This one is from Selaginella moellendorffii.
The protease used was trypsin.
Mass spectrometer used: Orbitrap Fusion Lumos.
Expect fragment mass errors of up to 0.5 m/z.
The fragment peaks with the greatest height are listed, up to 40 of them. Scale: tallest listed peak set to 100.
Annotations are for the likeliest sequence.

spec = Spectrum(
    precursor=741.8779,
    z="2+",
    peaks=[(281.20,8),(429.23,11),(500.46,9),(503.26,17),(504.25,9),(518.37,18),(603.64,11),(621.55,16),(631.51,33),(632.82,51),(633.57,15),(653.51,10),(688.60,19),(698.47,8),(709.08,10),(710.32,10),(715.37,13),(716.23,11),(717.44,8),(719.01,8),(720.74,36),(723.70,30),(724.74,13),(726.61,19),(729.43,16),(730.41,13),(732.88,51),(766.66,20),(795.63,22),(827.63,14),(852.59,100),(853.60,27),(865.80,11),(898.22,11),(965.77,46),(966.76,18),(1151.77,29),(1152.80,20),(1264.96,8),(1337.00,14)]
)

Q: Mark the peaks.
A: 500.46 (b5-18 or y5-17), 518.37 (b5), 603.64 (a6), 631.51 (b6), 632.82 (y6 or y12^2), 688.60 (b7), 732.88 (p-18^2), 795.63 (y7), 852.59 (y8), 853.60 (y8 13C), 965.77 (y9), 1151.77 (y11), 1264.96 (y12), 1337.00 (b13)

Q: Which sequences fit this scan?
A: AFLGELGYDDAAIK
P(correct): 99%
Other possibilities: nothing close